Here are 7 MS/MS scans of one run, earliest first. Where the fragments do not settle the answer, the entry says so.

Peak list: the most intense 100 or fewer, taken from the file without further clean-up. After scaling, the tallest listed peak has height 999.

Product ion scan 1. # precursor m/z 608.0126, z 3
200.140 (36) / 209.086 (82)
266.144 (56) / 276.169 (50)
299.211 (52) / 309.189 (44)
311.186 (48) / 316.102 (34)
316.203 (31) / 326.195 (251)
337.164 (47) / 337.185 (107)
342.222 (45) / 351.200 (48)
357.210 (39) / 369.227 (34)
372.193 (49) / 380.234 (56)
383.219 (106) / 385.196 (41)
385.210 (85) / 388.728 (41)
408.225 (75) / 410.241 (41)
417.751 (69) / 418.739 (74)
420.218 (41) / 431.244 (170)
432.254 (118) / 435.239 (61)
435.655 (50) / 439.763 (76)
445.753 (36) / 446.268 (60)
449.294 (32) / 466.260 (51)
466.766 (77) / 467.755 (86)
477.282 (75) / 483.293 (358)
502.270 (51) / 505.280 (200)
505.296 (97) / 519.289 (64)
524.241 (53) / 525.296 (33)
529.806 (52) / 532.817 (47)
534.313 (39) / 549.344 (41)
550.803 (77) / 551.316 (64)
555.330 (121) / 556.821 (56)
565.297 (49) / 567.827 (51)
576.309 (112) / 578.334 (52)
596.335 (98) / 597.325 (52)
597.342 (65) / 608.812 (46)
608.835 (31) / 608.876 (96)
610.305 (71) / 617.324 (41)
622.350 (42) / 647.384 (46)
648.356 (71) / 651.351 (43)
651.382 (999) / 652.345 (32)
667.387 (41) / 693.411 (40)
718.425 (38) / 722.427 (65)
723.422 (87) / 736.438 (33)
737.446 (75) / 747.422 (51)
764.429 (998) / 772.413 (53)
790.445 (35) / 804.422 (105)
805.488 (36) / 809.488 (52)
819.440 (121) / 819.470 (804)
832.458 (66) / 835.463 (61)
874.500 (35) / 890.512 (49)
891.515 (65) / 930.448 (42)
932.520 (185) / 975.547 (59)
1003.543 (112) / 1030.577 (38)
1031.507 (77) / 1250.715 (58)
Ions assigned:
200.14	b2
299.21	b3
326.20	y7²⁺
337.19	int PAPA
357.21	int KVE
408.23	int PAPAA
410.24	y9²⁺
431.24	b9²⁺
445.75	y10²⁺
466.26	y5-NH3
466.77	b10²⁺
483.29	y5
505.28	int PAPAPA
525.30	b5
529.81	y12²⁺
550.80	b12²⁺
578.33	b6-H2O
596.34	b6
597.34	b6 isotope
651.38	y7
722.43	y8
736.44	a8
764.43	b8
819.47	y9
890.51	y10
932.52	b10
1003.54	b11
What it could be:
- AKVEPAPAPAAPAPAPAPAK, 99%
Explained intensity: 54% | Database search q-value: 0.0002 | Protein's organism: Caulobacter vibrioides | Measured neutral mass: 1821.016 Da

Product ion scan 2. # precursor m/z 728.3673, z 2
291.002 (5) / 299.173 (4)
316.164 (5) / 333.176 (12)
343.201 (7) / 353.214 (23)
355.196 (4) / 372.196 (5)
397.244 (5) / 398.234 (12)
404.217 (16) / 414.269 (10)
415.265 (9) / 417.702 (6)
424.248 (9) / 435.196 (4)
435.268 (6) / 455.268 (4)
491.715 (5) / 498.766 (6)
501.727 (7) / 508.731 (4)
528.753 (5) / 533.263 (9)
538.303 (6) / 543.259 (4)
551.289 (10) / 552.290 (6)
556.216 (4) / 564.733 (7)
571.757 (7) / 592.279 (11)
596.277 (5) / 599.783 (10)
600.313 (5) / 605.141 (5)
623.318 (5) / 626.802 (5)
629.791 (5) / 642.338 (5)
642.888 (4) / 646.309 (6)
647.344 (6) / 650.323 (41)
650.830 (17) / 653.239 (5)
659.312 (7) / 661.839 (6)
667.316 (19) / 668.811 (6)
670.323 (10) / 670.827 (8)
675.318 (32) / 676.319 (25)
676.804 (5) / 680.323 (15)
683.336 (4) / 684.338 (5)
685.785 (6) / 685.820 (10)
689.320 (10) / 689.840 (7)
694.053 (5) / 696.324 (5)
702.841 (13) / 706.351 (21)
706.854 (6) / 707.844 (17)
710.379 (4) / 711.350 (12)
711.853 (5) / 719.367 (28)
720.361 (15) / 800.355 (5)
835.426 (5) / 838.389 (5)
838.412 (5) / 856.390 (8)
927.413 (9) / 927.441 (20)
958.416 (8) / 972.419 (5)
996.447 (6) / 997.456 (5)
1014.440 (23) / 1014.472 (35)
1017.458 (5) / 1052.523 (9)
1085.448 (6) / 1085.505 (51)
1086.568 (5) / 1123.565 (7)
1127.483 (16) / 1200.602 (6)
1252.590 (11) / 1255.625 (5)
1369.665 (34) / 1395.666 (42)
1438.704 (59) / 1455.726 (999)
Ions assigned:
333.18	y3
353.21	b4-H2O
404.22	y4
424.25	b5-H2O
543.26	y11²⁺
650.32	y13²⁺
650.83	y13²⁺ isotope
719.37	precursor-H2O²⁺
838.39	y8-H2O
856.39	y8
927.44	y9
996.45	y10-H2O
997.46	y10-H2O isotope
1014.47	y10
1052.52	b11
1085.51	y11
1123.57	b12
1252.59	b13
1455.73	precursor
What it could be:
- GVTLASASTLEAEGK plus a sodium ion in place of a proton (+21.982 Da), site not determined, 40%
- something unlisted, 60%
Measured neutral mass: 1454.720 Da

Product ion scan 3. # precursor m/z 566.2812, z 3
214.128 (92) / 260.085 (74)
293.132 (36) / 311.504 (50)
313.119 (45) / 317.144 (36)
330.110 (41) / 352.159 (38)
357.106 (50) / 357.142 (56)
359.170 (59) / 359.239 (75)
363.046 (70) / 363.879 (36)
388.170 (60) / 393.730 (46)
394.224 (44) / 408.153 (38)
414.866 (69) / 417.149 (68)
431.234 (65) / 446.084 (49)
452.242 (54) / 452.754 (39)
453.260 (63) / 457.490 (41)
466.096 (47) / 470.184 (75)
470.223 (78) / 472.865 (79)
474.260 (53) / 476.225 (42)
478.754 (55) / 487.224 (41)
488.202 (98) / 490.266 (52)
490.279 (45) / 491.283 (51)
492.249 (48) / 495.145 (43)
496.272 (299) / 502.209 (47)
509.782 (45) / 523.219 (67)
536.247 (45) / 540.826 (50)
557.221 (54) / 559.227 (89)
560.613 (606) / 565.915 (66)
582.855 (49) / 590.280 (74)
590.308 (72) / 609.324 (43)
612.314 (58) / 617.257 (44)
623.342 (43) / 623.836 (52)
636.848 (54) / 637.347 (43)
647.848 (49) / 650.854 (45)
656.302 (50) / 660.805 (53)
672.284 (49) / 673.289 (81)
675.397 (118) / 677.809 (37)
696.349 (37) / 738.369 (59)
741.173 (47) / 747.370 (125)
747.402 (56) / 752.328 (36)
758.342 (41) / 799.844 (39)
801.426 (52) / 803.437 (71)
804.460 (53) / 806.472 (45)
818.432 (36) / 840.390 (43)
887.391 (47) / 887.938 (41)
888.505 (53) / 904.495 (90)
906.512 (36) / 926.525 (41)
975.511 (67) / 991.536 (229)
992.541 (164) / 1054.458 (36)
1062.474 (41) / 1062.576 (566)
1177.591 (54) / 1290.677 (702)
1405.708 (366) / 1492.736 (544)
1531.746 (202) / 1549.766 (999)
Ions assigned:
260.09	int GSD
317.14	int STQ
359.24	y3
452.75	y7²⁺
490.28	y4
496.27	y8²⁺
560.61	precursor-NH3³⁺
617.26	b6-H2O
636.85	y11-H2O²⁺
637.35	y11-H2O²⁺ isotope
660.81	b12-H2O²⁺
675.40	y5
738.37	y13-NH3²⁺
904.50	y7
991.54	y8
992.54	y8 isotope
1062.58	y9
1177.59	y10
1290.68	y11
1405.71	y12
1492.74	y13
1531.75	y14-H2O
1549.77	y14
What it could be:
- FGSDLDASTQK[Carbamidomethyl]MLAR, 90%
Explained intensity: 57% | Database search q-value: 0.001 | Protein's organism: Caulobacter vibrioides | Measured neutral mass: 1695.822 Da

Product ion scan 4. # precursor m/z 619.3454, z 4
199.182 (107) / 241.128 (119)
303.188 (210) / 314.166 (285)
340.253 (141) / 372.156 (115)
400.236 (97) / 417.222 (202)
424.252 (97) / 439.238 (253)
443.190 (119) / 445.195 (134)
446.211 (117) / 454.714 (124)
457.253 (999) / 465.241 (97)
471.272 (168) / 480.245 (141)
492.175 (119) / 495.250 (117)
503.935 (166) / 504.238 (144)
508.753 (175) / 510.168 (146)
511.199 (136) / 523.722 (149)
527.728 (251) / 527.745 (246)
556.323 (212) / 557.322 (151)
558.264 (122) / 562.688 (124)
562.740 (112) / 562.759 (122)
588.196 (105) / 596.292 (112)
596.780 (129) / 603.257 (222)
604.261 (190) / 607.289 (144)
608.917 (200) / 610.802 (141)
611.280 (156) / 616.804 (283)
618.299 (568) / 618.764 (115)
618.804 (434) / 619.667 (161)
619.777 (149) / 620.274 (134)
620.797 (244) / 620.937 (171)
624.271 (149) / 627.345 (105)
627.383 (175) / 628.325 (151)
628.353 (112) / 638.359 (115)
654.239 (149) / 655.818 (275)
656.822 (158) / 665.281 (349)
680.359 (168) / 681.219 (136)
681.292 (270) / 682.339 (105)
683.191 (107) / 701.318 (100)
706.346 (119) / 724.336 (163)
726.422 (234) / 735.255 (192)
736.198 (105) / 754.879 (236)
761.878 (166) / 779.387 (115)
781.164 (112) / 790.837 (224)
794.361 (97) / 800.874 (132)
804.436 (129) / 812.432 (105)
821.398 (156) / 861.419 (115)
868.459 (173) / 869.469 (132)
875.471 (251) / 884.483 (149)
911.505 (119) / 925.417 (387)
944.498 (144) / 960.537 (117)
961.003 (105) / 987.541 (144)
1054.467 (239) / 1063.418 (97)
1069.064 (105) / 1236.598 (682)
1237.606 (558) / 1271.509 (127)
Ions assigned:
199.18	a2
340.25	b3
400.24	y4
457.25	y5
556.32	y6
557.32	y6 isotope
627.35	y7
726.42	y8
911.51	y18²⁺
What it could be:
- IIIPDTAKEKPQEGEVVAVGPGAR, 90%
Explained intensity: 12% | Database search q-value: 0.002 | Protein's organism: Caulobacter vibrioides | Measured neutral mass: 2473.352 Da

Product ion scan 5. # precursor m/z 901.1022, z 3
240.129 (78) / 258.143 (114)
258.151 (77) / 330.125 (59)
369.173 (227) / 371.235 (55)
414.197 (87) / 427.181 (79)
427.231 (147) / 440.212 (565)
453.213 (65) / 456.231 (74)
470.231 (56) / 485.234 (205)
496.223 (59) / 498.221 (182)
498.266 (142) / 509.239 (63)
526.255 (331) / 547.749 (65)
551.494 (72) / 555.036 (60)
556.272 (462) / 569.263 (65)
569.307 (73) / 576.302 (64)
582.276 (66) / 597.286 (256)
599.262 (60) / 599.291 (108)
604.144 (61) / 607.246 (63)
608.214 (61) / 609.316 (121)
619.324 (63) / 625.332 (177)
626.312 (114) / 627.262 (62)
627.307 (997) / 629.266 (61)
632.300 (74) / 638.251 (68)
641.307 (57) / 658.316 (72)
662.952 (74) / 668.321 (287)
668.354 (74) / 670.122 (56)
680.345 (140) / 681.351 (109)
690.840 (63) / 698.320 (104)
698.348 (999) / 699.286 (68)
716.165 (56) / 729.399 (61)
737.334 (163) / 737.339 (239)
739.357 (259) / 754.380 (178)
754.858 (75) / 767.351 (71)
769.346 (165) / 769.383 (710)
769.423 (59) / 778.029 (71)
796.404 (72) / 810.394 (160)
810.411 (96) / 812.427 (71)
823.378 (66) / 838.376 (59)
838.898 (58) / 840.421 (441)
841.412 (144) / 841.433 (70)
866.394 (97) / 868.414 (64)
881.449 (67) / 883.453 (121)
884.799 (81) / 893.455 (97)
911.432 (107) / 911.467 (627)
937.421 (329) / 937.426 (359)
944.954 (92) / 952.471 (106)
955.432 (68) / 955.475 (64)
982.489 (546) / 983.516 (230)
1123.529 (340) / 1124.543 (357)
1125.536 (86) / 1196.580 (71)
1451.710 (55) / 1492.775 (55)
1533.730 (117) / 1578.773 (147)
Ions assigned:
258.14	y3
369.17	y4-H2O
414.20	b5
427.18	int EEAP
440.21	y5-H2O
485.23	b6
498.22	int PAEEA
556.27	b7
597.29	int PAVEEA
626.31	y7
627.31	b8
698.35	b9
769.38	b10
812.43	a11
840.42	b11
893.46	b12-H2O
911.47	b12
937.43	y10-H2O
955.43	y10
982.49	b13
1123.53	y12
1578.77	b19
What it could be:
- AAAAEAAAAAAAAPAVEEAPAEEAPAAEAPA, 90%
Explained intensity: 49% | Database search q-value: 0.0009 | Protein's organism: Caulobacter vibrioides | Measured neutral mass: 2700.285 Da

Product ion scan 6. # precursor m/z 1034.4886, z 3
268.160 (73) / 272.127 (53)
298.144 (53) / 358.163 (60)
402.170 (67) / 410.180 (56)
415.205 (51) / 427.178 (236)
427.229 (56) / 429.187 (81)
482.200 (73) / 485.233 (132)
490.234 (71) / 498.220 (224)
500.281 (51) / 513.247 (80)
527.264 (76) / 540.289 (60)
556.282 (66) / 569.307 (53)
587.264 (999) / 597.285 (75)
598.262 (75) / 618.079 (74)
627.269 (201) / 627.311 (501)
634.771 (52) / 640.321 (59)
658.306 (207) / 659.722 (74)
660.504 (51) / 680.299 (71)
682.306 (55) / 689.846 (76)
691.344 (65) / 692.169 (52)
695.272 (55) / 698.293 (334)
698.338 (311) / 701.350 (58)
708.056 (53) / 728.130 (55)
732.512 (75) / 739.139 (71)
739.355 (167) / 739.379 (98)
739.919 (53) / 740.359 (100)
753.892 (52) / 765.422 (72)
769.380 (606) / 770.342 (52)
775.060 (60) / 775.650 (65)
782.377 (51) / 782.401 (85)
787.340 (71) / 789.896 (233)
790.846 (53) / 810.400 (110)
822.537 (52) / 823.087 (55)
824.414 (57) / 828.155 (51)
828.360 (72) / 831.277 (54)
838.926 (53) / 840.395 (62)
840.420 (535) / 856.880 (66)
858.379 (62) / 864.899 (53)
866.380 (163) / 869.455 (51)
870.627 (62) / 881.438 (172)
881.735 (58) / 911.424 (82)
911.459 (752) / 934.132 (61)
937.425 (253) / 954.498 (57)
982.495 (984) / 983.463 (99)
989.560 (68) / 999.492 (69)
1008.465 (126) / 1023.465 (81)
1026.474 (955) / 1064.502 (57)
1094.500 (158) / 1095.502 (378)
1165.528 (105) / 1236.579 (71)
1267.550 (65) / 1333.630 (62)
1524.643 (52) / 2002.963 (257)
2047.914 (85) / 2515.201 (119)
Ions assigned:
272.13	y3-H2O
358.16	int VEE
485.23	b6
498.22	int PAEEA
556.28	b7
587.26	y6
597.29	int PAVEEA
627.31	b8
658.31	y7
698.34	b9
769.38	b10
787.34	y8
840.42	b11
858.38	y9
911.42	y10-H2O
911.46	b12
954.50	a13
982.50	b13
1008.47	y11-H2O
1026.47	y11
2515.20	b29
What it could be:
- AAAAEAAAAAAAAPAVEEAPAEEAPAAEAPAEEAA, 90%
Explained intensity: 50% | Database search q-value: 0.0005 | Protein's organism: Caulobacter vibrioides | Measured neutral mass: 3100.444 Da

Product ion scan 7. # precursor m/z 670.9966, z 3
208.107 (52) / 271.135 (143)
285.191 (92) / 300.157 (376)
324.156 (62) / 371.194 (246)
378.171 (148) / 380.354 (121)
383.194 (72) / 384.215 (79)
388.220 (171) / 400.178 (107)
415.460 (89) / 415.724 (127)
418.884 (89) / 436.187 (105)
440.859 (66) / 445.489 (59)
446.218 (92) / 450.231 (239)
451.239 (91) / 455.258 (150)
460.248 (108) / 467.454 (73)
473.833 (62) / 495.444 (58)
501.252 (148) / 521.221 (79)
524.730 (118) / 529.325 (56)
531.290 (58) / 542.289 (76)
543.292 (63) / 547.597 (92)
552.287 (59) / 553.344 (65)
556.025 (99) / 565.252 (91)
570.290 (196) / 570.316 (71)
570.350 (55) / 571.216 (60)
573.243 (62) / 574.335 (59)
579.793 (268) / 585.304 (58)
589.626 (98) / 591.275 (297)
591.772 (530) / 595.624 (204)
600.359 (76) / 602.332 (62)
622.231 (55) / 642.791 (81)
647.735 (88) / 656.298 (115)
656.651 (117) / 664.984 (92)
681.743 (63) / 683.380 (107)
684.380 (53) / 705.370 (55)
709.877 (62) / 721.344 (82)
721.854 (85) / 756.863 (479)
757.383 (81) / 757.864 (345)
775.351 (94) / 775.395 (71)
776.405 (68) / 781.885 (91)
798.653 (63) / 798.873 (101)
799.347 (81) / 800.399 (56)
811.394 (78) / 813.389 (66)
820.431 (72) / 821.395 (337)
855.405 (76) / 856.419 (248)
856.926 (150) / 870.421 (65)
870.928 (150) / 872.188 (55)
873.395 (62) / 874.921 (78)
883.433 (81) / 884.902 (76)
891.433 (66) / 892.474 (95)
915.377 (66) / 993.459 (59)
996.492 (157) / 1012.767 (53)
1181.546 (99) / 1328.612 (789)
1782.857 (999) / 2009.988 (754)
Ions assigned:
300.16	b3
371.19	b4
450.23	y4
451.24	y4 isotope
552.29	b6-H2O
565.25	y5
570.29	b6
591.28	y11²⁺
656.30	y12-NH3²⁺
664.98	precursor-H2O³⁺
683.38	b7
684.38	b7 isotope
721.34	y13²⁺
756.86	y14²⁺
757.38	y7-H2O
775.40	y7
776.41	y7 isotope
856.42	y16²⁺
856.93	y16²⁺ isotope
883.43	y17-NH3²⁺
1181.55	y11
1328.61	y12
1782.86	y17
What it could be:
- DIAAQAIFPAVDPLDSTSR with an aluminium ion in place of three protons (+23.958 Da) (unlocalised), 90%
Protein's organism: Caulobacter vibrioides | Measured neutral mass: 2009.968 Da

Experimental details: Source species: Caulobacter vibrioides NA1000. Conditions of this sample: strain: NA1000; medium: PYE. The enzyme used for digestion was trypsin. Mass spectrometer used: timsTOF Pro.